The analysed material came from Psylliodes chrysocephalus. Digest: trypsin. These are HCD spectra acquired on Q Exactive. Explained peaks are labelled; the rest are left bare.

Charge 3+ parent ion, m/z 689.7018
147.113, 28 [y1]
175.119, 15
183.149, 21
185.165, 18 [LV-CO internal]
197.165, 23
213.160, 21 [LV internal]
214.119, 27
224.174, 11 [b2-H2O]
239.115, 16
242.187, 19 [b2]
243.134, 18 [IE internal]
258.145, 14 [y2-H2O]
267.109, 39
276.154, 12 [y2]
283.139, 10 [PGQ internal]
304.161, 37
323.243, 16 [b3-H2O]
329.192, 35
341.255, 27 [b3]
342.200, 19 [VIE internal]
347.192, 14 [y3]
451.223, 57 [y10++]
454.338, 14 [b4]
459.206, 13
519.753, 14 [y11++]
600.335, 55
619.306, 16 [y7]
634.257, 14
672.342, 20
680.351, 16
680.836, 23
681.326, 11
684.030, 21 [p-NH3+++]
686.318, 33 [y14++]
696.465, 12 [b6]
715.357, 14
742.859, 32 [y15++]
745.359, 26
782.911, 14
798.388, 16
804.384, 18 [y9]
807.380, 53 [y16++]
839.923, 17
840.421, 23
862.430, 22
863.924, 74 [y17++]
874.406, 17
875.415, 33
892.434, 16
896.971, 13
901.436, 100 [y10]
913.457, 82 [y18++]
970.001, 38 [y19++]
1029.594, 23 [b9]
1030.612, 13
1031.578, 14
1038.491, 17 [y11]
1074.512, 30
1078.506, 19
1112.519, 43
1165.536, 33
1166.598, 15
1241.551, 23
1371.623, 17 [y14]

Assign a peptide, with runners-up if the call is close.
KLVIEIFADHPGQSGGAAEK
ID confidence: 99%
Next best: -

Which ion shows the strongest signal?
The m/z 901.436 peak is y10, meaning the last 10 residues (PGQSGGAAEK), charge 1+.

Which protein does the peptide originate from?
Myosin heavy chain, muscle (PSYICH_LOCUS1747, A0A9P0CBR1), residues 615 to 634.

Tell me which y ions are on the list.
y1, y2, y3, y7, y9, y10, y11, y14, y15, y16, y17, y18 and y19.